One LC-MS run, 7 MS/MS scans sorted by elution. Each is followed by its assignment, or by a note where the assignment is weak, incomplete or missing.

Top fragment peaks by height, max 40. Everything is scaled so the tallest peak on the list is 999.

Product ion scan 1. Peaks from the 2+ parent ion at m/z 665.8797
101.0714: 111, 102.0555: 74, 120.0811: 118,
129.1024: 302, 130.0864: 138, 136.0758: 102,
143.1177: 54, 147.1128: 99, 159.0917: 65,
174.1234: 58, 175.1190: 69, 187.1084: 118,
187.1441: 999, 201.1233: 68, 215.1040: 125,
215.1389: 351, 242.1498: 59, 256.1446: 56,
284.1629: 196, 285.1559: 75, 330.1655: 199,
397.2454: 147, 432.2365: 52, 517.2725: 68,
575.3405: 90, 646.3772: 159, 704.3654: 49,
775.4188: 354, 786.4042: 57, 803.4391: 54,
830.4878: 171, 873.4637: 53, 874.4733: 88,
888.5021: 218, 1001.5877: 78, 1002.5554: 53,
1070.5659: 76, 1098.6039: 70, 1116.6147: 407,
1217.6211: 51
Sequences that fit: {"TLS[Formyl]LLEASELVK": 0.90}
Calculated mass: 1329.7391 Da
Error: +4.3 ppm
Peaks accounted for: 187.1441 = a2 | 1116.6147 = y10 | 775.4188 = y7 | 215.1389 = b2 | 129.1024 = y1-H2O | 888.5021 = y8 | 330.1655 = b3 | 646.3772 = y6 | 130.0864 = y1-NH3 | 147.1128 = y1 | 575.3405 = y5 | 1001.5877 = y9 | 102.0555 = immonium E | 1098.6039 = y10-H2O

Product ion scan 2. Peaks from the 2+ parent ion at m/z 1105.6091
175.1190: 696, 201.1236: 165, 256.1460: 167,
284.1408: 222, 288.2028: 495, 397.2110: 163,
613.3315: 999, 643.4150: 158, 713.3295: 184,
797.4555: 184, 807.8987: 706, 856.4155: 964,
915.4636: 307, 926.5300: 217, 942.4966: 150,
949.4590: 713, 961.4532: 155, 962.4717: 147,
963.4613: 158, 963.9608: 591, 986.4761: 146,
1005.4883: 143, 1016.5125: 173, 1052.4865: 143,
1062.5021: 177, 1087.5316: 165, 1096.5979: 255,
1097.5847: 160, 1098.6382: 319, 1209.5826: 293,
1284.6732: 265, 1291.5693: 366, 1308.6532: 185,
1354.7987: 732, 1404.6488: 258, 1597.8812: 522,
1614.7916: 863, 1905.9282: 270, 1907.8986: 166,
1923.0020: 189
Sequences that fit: {"VRIEDAGDTTLLPGELIELR": 0.80, "none of these": 0.20}
Peaks accounted for: 613.3315 = b5 | 856.4155 = b8 | 1354.7987 = y12 | 175.1190 = y1 | 1597.8812 = y15 | 288.2028 = y2 | 1284.6732 = b12 | 1096.5979 = prec-H2O++ | 926.5300 = y8 | 1923.0020 = b18 | 397.2110 = internal LPGE | 643.4150 = y5

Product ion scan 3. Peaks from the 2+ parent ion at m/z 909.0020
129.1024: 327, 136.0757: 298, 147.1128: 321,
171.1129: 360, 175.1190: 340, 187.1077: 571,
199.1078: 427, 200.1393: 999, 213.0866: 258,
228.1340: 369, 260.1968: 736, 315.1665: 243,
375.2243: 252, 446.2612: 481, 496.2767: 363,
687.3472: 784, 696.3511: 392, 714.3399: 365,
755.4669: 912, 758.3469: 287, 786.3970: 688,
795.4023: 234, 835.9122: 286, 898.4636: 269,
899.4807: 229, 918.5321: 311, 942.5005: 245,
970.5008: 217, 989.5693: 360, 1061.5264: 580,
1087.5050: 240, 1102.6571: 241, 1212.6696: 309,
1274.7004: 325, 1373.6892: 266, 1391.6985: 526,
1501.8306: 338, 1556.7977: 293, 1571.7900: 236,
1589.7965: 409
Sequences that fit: {"KEGGLGDINYPLIADLK picked at isotope +1": 0.80, "none of these": 0.20}
Peaks accounted for: 260.1968 = y2 | 446.2612 = y4 | 228.1340 = internal GGL | 1501.8306 = y14 | 129.1024 = y1-H2O | 1274.7004 = y11 | 147.1128 = y1 | 136.0757 = immonium Y | 1556.7977 = b15 | 375.2243 = y3 | 315.1665 = b3

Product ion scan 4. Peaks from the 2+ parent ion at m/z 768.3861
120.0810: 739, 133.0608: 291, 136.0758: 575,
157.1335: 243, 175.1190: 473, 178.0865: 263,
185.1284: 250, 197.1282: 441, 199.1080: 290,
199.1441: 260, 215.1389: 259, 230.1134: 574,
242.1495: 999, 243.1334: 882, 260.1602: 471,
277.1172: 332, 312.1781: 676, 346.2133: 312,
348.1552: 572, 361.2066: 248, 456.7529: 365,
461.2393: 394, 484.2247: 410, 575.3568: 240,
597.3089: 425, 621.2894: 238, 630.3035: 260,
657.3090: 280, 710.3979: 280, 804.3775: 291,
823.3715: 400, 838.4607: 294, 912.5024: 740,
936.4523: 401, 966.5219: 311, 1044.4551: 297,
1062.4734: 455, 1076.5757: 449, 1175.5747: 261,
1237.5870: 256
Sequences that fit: {"TPTLDEFGSNLTQL": 0.90}
Calculated mass: 1534.7515 Da
Error: +4.0 ppm
Peaks accounted for: 242.1495 = y2-H2O | 243.1334 = y2-NH3 | 120.0810 = immonium F | 260.1602 = y2 | 1062.4734 = b10 | 1044.4551 = b10-H2O | 804.3775 = b7 | 199.1080 = b2 | 657.3090 = b6 | 361.2066 = y3

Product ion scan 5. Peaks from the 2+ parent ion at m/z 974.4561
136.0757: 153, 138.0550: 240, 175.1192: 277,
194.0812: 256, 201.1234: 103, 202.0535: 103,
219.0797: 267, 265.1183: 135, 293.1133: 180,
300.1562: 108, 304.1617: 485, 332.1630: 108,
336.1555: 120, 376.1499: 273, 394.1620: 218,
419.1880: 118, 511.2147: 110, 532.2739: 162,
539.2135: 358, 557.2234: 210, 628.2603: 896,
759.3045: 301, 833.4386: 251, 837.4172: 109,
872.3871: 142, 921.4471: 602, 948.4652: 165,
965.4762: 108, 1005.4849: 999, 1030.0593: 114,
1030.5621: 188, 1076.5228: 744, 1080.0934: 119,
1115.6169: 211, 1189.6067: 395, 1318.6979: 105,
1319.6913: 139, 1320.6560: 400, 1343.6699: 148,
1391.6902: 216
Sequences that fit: {"[Acetyl]-YSTYAMLAGDTSILDER": 0.90}
Calculated mass: 1946.8932 Da
Error: +2.3 ppm
Peaks accounted for: 1005.4849 = y9 | 628.2603 = b5 | 1076.5228 = y10 | 304.1617 = y2 | 1320.6560 = y12 | 1189.6067 = y11 | 539.2135 = b4-H2O | 759.3045 = b6 | 175.1192 = y1 | 376.1499 = b3-H2O | 833.4386 = y7 | 394.1620 = b3 | 1391.6902 = y13 | 557.2234 = b4 | 293.1133 = b2 | 948.4652 = y8 | 532.2739 = y4 | 136.0757 = immonium Y | 872.3871 = b7 | 265.1183 = a2 | 336.1555 = internal TYA | 419.1880 = y3 | 201.1234 = internal SI

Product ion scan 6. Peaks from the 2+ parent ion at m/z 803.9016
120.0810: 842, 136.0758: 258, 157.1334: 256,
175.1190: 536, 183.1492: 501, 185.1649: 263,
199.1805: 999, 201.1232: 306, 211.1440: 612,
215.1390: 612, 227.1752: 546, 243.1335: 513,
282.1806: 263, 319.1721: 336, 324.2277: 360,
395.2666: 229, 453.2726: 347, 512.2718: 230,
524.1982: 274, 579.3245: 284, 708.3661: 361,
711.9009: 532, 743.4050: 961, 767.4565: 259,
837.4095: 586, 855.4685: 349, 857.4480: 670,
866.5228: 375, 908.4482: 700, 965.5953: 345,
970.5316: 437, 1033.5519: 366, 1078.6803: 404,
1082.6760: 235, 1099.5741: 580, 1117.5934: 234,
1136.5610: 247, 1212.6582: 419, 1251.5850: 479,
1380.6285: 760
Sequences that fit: {"LLEDS[Formyl]LAEEFLSGR": 0.90}
Calculated mass: 1605.7886 Da
Error: +0.0 ppm
Peaks accounted for: 199.1805 = a2 | 120.0810 = immonium F | 1380.6285 = y12 | 908.4482 = y8 | 837.4095 = y7 | 227.1752 = b2 | 175.1190 = y1 | 1251.5850 = y11 | 708.3661 = y6 | 319.1721 = y3 | 579.3245 = y5 | 1136.5610 = y10

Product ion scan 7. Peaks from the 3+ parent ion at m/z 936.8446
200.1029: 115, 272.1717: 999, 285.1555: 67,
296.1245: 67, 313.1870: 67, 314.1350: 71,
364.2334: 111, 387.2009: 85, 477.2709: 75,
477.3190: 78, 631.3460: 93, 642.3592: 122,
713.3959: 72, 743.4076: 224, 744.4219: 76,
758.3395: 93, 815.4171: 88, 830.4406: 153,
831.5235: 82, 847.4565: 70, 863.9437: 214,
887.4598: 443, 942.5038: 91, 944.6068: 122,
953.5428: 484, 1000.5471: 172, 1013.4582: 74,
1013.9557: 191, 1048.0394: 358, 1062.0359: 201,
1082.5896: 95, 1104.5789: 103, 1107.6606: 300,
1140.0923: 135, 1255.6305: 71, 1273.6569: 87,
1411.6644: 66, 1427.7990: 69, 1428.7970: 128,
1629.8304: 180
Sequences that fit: {"LHLIPSGILYPDTIC[Carbamidomethyl]LIGSGTVVDPR picked at isotope +2": 0.98}
Calculated mass: 2805.5099 Da
Peaks accounted for: 272.1717 = y2 | 887.4598 = y9 | 1107.6606 = b10 | 743.4076 = y7 | 1000.5471 = y10 | 830.4406 = y8 | 944.6068 = b9 | 364.2334 = b3 | 631.3460 = internal PSGILY | 1273.6569 = y12 | 387.2009 = y3 | 831.5235 = b8 | 477.3190 = b4 | 314.1350 = internal PDT | 847.4565 = b15++ | 296.1245 = internal PDT-H2O

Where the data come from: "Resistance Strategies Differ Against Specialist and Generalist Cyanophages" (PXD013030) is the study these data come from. Experimental condition: organism: Synechococcus; treatment: cyanophage infection. Enzyme used for proteolysis: trypsin. Acquired on Q Exactive with HCD.